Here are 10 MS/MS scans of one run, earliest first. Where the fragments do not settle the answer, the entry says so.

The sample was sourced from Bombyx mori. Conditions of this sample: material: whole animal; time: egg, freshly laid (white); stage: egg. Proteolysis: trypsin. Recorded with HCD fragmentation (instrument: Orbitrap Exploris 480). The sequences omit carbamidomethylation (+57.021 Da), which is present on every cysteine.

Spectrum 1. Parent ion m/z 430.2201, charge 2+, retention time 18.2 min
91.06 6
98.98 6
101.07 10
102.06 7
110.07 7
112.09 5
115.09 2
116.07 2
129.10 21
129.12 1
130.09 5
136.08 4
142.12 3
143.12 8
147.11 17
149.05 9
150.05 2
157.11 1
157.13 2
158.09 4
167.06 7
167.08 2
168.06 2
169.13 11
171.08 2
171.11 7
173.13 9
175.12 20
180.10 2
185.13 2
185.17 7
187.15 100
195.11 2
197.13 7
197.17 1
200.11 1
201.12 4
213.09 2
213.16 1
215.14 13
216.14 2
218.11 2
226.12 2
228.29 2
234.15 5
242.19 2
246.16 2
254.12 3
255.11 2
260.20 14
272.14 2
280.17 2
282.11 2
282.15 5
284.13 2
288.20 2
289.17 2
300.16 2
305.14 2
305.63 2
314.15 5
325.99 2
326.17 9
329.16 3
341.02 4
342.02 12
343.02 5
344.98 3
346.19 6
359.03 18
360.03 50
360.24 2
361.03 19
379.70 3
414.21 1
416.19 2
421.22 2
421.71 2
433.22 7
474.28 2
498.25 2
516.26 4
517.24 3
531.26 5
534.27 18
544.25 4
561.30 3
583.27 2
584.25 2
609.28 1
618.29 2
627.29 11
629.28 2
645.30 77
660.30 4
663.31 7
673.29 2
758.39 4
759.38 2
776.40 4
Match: TLE[Dehydrated]TSGNR (0.90)
Elemental formula: C34H58N12O14; Mass error: +7.1 ppm; Bond coverage: 7 of 7; Order not fixed by the main ion series: none
Peaks accounted for: 175.12 is y1; 289.17 is y2; 346.19 is y3; 433.22 is y4; 534.27 is y5; 645.30 is y6; 758.39 is y7; 379.70 is y7^2+; 215.14 is b2; 326.17 is b3; 157.11 is y1-18; 158.09 is y1-17; 272.14 is y2-17; 329.16 is y3-17; 416.19 is y4-17; 516.26 is y5-18; 517.24 is y5-17; 627.29 is y6-18; 314.15 is y6-18^2+; 197.13 is b2-18; 187.15 is a2; 421.22 is precursor-18^2+; 421.71 is precursor-17^2+; 213.09 is internal-E[Dehydrated]T; 112.09 is immonium R-17; 129.12 is immonium R

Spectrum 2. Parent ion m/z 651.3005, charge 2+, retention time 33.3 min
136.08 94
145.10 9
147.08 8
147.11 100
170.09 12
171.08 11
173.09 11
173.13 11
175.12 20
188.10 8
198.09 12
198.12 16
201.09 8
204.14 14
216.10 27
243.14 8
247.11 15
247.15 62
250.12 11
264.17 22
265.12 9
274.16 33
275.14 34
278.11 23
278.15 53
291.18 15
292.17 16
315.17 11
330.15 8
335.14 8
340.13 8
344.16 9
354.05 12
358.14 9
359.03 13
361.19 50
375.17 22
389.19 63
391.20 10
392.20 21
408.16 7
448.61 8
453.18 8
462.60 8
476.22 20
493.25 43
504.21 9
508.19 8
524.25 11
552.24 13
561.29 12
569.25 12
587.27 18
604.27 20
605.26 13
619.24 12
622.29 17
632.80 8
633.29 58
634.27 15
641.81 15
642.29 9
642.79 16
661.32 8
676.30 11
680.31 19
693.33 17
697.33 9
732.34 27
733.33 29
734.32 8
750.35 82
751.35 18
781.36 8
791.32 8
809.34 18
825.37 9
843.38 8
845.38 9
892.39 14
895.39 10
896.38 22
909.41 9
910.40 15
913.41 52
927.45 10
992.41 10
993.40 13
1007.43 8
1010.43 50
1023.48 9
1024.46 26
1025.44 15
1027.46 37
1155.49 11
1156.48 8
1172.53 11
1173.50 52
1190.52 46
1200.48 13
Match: KYN[Ammonia-loss]YGAETNMK (0.75); alternatively something unlisted (0.25)
Peaks accounted for: 147.11 is y1; 278.15 is y2; 392.20 is y3; 493.25 is y4; 622.29 is y5; 693.33 is y6; 750.35 is y7; 913.41 is y8; 1010.43 is y9; 1173.50 is y10; 292.17 is b2; 389.19 is b3; 552.24 is b4; 680.31 is b6; 809.34 is b7; 910.40 is b8; 1024.46 is b9; 1155.49 is b10; 375.17 is y3-17; 476.22 is y4-17; 604.27 is y5-18; 605.26 is y5-17; 676.30 is y6-17; 732.34 is y7-18; 733.33 is y7-17; 895.39 is y8-18; 896.38 is y8-17; 992.41 is y9-18; 993.40 is y9-17; 1156.48 is y10-17; 274.16 is b2-18; 275.14 is b2-17; 892.39 is b8-18; 1007.43 is b9-17; 504.21 is b9-17^2+; 569.25 is b10-18^2+; 264.17 is a2; 361.19 is a3; 781.36 is a7; 642.29 is precursor-18^2+; 642.79 is precursor-17^2+; 173.09 is internal-AE-28; 188.10 is internal-TN-28; 198.09 is internal-TN-18; 201.09 is internal-AE; 216.10 is internal-TN; 136.08 is immonium Y

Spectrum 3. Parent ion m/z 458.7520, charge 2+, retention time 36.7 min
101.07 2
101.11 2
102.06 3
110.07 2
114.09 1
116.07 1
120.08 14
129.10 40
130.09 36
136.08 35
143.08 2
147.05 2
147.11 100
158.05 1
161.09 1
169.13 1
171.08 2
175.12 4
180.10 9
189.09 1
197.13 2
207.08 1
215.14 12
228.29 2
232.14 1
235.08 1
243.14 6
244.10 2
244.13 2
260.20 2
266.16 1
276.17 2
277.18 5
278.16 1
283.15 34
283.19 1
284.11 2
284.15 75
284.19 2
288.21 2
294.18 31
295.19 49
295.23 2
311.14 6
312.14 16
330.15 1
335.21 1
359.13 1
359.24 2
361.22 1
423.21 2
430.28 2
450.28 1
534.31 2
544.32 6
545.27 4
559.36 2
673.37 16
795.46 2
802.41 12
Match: IEENAALR via the M+1 peak (0.90)
Elemental formula: C38H66N12O14; Bond coverage: 7 of 7; Protein: Serine/threonine-protein phosphatase (cna, Q95P82); Protein's organism: Bombyx mori; Order not fixed by the main ion series: none
Peaks accounted for: 175.12 is y1; 288.21 is y2; 359.24 is y3; 430.28 is y4; 544.32 is y5; 673.37 is y6; 802.41 is y7; 243.14 is b2; 215.14 is a2; 102.06 is immonium E

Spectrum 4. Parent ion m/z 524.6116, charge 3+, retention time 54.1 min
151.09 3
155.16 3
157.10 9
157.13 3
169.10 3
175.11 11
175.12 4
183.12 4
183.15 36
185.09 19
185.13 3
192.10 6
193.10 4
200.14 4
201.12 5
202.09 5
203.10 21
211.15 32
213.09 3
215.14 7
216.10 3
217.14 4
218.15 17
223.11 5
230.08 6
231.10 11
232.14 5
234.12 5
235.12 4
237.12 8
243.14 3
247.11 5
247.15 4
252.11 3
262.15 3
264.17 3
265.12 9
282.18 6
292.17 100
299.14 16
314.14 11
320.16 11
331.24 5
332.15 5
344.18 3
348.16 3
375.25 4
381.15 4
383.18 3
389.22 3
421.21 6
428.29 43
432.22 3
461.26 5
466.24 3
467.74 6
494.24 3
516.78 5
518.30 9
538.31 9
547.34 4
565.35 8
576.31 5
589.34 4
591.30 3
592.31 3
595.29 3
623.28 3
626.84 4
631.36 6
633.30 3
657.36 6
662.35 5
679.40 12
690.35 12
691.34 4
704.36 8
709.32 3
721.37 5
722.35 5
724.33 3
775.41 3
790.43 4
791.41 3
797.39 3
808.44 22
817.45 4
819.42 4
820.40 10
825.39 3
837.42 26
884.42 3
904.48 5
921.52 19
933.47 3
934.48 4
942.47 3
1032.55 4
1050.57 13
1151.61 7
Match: K[Formyl]YTTELENHPLAK (0.90)
Elemental formula: C70H110N18O23; Mass error: +8.8 ppm; Bond coverage: 10 of 12; Order not fixed by the main ion series: K1-Y2, A12-K13
Peaks accounted for: 218.15 is y2; 331.24 is y3; 428.29 is y4; 565.35 is y5; 679.40 is y6; 808.44 is y7; 921.52 is y8; 461.26 is y8^2+; 1050.57 is y9; 1151.61 is y10; 576.31 is y10^2+; 626.84 is y11^2+; 320.16 is b2; 421.21 is b3; 200.14 is y2-18; 201.12 is y2-17; 790.43 is y7-18; 791.41 is y7-17; 1032.55 is y9-18; 516.78 is y9-18^2+; 292.17 is a2; 282.18 is internal-PLA; 314.14 is internal-TTE-18; 332.15 is internal-TTE; 344.18 is internal-TEL; 381.15 is internal-ENH; 494.24 is internal-LENH

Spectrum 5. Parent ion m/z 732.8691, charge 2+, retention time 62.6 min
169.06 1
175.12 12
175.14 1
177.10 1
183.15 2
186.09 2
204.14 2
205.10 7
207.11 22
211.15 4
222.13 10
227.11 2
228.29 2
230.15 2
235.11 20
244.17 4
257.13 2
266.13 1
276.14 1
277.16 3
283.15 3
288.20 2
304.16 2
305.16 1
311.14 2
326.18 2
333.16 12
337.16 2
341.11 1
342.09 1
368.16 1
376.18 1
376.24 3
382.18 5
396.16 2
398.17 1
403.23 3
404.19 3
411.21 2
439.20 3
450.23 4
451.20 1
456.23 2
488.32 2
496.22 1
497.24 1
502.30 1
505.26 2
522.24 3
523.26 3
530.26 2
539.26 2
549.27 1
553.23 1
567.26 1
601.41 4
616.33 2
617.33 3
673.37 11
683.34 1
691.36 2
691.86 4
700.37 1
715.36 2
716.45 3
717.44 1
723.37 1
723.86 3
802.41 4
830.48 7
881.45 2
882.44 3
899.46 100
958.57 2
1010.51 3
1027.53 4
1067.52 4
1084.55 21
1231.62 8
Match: QDDM[Oxidation]KNDLSLLR via the M+1 peak (0.75); alternatively something unlisted (0.25)
Peaks accounted for: 175.12 is y1; 288.20 is y2; 488.32 is y4; 601.41 is y5; 830.48 is y7; 958.57 is y8; 341.11 is b3-18; 342.09 is b3-17; 700.37 is precursor-64^2+; 723.86 is precursor-17^2+

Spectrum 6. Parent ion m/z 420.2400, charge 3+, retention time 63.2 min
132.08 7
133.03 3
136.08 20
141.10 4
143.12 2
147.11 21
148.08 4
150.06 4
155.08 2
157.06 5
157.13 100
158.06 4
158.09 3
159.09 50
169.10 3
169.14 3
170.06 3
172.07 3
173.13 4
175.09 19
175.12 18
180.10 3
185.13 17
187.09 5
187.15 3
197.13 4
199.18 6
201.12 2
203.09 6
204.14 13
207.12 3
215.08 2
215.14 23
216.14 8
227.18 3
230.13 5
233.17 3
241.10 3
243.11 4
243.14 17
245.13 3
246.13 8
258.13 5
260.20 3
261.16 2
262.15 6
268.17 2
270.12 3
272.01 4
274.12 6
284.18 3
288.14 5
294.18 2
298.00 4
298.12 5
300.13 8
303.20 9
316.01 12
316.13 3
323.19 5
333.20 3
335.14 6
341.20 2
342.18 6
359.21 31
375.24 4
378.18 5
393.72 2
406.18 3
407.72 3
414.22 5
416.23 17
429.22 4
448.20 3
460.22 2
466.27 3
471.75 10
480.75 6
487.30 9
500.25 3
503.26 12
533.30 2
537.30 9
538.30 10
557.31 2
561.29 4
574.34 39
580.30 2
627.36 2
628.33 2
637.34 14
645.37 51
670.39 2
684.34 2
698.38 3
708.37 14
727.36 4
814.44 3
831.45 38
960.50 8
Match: AILEWASKPSR via the M+1 peak (0.99)
Elemental formula: C57H92N16O16; Bond coverage: 9 of 10; Protein: Eukaryotic translation initiation factor 5 (733088, Q0ZB74); Protein's organism: Bombyx mori; Order not fixed by the main ion series: A1-I2
Peaks accounted for: 175.12 is y1; 262.15 is y2; 359.21 is y3; 180.10 is y3^2+; 487.30 is y4; 574.34 is y5; 645.37 is y6; 323.19 is y6^2+; 831.45 is y7; 416.23 is y7^2+; 960.50 is y8; 480.75 is y8^2+; 537.30 is y9^2+; 185.13 is b2; 158.09 is y1-17; 245.13 is y2-17; 341.20 is y3-18; 342.18 is y3-17; 557.31 is y5-17; 627.36 is y6-18; 407.72 is y7-17^2+; 471.75 is y8-18^2+; 533.30 is b10-18^2+; 157.13 is a2; 199.18 is internal-IL-28; 215.14 is internal-LE-28; 216.14 is internal-SK; 227.18 is internal-IL; 230.13 is internal-WA-28; 243.14 is internal-LE; 258.13 is internal-WA; 288.14 is internal-EW-28; 298.12 is internal-EW-18; 316.13 is internal-EW; 429.22 is internal-LEW; 500.25 is internal-LEWA; 159.09 is immonium W

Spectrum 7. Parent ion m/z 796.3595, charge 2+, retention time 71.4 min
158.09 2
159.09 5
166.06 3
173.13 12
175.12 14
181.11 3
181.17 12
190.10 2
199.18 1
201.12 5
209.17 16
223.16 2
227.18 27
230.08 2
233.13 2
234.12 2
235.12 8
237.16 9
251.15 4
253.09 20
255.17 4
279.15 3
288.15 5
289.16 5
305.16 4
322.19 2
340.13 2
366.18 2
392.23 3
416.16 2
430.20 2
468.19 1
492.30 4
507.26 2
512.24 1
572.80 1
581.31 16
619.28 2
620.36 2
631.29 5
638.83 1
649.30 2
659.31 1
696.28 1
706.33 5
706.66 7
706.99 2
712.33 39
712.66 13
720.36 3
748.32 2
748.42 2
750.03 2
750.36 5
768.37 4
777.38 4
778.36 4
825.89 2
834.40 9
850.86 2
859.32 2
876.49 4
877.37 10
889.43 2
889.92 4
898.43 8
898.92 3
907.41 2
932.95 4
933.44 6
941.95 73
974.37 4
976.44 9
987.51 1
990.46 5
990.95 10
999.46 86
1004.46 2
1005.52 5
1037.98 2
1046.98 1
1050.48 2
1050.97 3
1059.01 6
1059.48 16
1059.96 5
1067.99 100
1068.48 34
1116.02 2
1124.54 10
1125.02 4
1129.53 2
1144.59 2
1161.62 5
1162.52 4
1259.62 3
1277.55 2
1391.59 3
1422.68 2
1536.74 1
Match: SINDWVEEN[Deamidated]TNNR (0.55); alternatively SINDWVEENTN[Deamidated]NR (0.30); alternatively SINDWVEENTNN[Deamidated]R (0.05)
The peaks do not settle the modification site.
Peaks accounted for, taking the likeliest candidate: 175.12 is y1; 289.16 is y2; 619.28 is y5; 877.37 is y7; 976.44 is y8; 1162.52 is y9; 1277.55 is y10; 1391.59 is y11; 201.12 is b2; 430.20 is b4; 158.09 is y1-17; 173.13 is a2; 159.09 is immonium W

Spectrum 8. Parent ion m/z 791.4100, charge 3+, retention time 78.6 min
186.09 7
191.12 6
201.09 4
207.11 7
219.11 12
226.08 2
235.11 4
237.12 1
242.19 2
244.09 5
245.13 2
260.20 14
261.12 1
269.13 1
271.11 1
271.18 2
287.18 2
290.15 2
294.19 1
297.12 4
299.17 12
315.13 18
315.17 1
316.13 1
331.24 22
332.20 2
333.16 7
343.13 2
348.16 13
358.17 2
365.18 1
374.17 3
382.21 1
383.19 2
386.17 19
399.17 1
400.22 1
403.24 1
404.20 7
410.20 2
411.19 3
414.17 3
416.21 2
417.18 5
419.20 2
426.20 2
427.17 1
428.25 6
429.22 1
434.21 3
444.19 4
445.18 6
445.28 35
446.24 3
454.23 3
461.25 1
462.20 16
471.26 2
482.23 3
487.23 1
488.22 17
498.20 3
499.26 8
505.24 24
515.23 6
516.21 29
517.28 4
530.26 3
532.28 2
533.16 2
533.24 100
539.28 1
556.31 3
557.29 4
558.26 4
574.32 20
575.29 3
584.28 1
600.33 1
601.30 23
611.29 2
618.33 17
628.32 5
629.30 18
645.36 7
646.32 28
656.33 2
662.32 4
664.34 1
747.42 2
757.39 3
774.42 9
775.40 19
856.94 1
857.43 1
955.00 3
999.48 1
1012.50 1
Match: AYIDPVKAEQEKELGNEYFK via the M+1 peak (0.40); alternatively something unlisted (0.60)
Peaks accounted for: 294.19 is y2; 999.48 is y8; 856.94 is y14^2+; 955.00 is y16^2+; 1012.50 is y17^2+; 235.11 is b2; 207.11 is a2

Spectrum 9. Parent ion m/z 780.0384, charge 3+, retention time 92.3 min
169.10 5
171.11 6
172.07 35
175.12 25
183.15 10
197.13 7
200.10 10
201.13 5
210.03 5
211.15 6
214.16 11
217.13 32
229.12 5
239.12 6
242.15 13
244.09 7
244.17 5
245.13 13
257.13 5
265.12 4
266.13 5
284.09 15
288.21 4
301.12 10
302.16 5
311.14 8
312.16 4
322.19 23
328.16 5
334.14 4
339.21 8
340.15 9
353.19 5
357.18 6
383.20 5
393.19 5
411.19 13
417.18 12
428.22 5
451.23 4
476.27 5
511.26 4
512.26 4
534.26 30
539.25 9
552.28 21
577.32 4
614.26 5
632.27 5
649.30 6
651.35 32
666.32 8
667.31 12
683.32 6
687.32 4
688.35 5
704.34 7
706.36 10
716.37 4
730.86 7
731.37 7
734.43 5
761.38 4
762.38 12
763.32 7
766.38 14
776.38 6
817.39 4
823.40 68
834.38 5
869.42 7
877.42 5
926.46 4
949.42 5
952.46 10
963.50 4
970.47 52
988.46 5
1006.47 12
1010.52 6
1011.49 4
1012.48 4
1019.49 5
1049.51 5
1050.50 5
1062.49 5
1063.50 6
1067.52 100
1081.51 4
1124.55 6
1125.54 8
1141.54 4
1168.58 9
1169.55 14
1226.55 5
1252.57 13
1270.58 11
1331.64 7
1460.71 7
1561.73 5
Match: GNEPIQHTEYTPFGDVTEFR via the M+1 peak (0.99)
Elemental formula: C104H149N27O35; Bond coverage: 16 of 19; Protein: Alpha-amylase (A0A8R2DKI0); Protein's organism: Bombyx mori; Order not fixed by the main ion series: G1-N2, P4-I5, Q6-H7
Peaks accounted for: 175.12 is y1; 322.19 is y2; 451.23 is y3; 552.28 is y4; 651.35 is y5; 766.38 is y6; 823.40 is y7; 970.47 is y8; 1067.52 is y9; 534.26 is y9^2+; 1168.58 is y10; 1331.64 is y11; 666.32 is y11^2+; 1561.73 is y13; 172.07 is b2; 301.12 is b3; 511.26 is b5; 776.38 is b7; 877.42 is b8; 1006.47 is b9; 1270.58 is b11; 952.46 is y8-18; 1049.51 is y9-18; 1050.50 is y9-17; 284.09 is b3-17; 988.46 is b9-18; 1252.57 is b11-18; 183.15 is internal-PI-28; 201.13 is internal-VT; 211.15 is internal-PI; 214.16 is internal-IQ-28; 217.13 is internal-PF-28; 239.12 is internal-HT; 242.15 is internal-IQ; 244.09 is internal-NE; 245.13 is internal-PF; 265.12 is internal-YT; 266.13 is internal-QH; 417.18 is internal-PFGD; 577.32 is internal-PIQHT; 706.36 is internal-PIQHTE; 512.26 is b5 M+1

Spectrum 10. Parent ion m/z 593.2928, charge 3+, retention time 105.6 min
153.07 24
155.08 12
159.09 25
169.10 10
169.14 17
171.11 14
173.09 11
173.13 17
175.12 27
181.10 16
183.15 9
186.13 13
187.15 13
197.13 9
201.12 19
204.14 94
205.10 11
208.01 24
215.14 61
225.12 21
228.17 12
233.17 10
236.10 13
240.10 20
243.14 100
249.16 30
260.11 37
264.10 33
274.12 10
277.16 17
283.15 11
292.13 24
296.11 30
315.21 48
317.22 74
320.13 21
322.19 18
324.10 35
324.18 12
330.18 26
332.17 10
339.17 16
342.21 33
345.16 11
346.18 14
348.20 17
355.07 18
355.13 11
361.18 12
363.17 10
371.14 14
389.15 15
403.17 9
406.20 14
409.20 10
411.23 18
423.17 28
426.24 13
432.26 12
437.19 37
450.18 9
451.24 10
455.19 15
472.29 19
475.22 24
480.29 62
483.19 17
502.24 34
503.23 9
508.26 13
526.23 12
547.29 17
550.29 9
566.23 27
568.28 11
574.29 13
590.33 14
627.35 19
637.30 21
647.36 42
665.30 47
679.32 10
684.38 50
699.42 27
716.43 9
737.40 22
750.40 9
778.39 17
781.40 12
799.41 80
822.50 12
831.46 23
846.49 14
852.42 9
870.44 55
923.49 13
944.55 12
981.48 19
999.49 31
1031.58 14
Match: LEVCYIEAN[Deamidated]GFYLGK via the M+1 peak (0.90)
Elemental formula: C82H121N17O25S; Bond coverage: 12 of 14; Order not fixed by the main ion series: L1-E2, G14-K15
Peaks accounted for: 204.14 is y2; 317.22 is y3; 480.29 is y4; 627.35 is y5; 684.38 is y6; 799.41 is y7; 870.44 is y8; 999.49 is y9; 243.14 is b2; 342.21 is b3; 502.24 is b4; 665.30 is b5; 778.39 is b6; 186.13 is y2-18; 981.48 is y9-18; 225.12 is b2-18; 215.14 is a2; 320.13 is internal-N[Deamidated]GF; 371.14 is internal-EVC-18; 389.15 is internal-EVC; 406.20 is internal-YIE; 437.19 is internal-CYI; 483.19 is internal-N[Deamidated]GFY; 566.23 is internal-CYIE